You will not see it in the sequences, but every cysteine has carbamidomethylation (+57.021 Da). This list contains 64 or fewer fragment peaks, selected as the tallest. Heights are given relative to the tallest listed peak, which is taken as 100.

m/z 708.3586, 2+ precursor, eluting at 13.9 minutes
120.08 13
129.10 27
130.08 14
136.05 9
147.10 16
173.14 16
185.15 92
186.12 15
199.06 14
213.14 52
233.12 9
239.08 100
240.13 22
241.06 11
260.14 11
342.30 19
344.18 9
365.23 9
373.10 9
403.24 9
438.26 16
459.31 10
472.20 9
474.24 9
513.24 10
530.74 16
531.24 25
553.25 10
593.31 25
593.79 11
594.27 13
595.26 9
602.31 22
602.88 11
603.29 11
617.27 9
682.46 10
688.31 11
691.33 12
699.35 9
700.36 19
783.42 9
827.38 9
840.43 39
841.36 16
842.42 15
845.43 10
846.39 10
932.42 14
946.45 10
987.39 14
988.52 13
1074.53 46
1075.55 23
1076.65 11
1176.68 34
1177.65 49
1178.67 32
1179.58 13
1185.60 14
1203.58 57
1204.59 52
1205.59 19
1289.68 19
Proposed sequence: LVESFGTEDYKK
Chance of being right: 0.99
Competing matches: -
PTMs: none
Mass error: +3.3 ppm
Share of listed intensity explained: 45%
Bond coverage: 9 of 11
From protein: Tyr recombinase domain-containing protein (Nmar_1377, A9A2N4)
Residues: 290-301
Observed mass: 1414.703 Da
Residues the ladder does not order: L1-V2, Y10-K11
Identified fragments:
| m/z | ion |
|---|---|
| 147.10 | y1 +K |
| 438.26 | y3 +YK |
| 553.25 | y4 +D |
| 682.46 | y5 +E |
| 783.42 | y6 +T |
| 840.43 | y7 +G |
| 987.39 | y8 +F |
| 1074.53 | y9 +S |
| 1203.58 | y10 +E |
| 602.31 | y10++ |
| 213.14 | b2 +LV |
| 342.30 | b3 +E |
| 129.10 | y1-H2O |
| 1185.60 | y10-H2O |
| 845.43 | b8-H2O |
| 185.15 | a2 |
| 699.35 | precursor-H2O++ |
| 120.08 | immonium F |
| 136.05 | immonium Y |
| 841.36 | y7 iso1 |
| 1075.55 | y9 iso1 |
| 1204.59 | y10 iso1 |

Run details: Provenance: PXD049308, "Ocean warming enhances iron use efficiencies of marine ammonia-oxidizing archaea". The sample was taken from Nitrosopumilus maritimus SCM1. Recorded for this sample: strain: SCM1; material: whole cells; medium: trace metal clean medium with 1 mM ammonia. The digestion used trypsin. MS used: Orbitrap Fusion. Fragments were measured at unit resolution, so match them within 0.5 m/z.